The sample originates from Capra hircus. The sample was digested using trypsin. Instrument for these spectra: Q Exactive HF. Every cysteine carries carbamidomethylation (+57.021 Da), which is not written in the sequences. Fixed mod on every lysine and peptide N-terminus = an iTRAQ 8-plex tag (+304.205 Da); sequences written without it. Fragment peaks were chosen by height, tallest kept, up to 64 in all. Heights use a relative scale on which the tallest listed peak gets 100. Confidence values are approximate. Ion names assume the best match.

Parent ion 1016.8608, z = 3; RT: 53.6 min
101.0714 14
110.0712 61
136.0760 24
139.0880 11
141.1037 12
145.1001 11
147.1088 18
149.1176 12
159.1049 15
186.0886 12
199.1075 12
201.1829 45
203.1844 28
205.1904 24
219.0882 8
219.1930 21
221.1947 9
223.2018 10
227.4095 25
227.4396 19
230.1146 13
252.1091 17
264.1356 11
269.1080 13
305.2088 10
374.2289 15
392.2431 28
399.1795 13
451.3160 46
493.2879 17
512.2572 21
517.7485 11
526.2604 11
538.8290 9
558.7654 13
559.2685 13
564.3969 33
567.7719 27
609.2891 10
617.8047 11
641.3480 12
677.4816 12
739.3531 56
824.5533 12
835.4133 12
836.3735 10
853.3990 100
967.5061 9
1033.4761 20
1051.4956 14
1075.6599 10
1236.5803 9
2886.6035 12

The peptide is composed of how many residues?
21 residues in total.

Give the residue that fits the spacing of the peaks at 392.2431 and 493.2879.
They sit 101.0448 apart, and that matches threonine (T) (residue mass 101.0477).

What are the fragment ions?
451.3160 y1
564.3969 y2
677.4816 y3
824.5533 y4
1075.6599 y6
392.2431 b1
493.2879 b2
739.3531 b4
853.3990 b5
1051.4956 b7
836.3735 b5-NH3
1033.4761 b7-H2O
1236.5803 b9-NH3
199.1075 internal PT
252.1091 internal HN
512.2572 internal HNFI
101.0714 Imm-Q
110.0712 Imm-H
136.0760 Imm-Y
305.2088 intact tag

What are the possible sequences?
STMDNPTTTQYANLMHNFILK
Confidence in the match: 99%

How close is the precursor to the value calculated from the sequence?
Taking 1016.8629 as the calculated m/z, the error equals -2.1 ppm.

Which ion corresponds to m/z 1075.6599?
Assignment for m/z 1075.6599: y6, i.e. the last 6 residues (HNFILK), charge 1+.

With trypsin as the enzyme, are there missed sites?
No.

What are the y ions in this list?
y1, y2, y3, y4 and y6.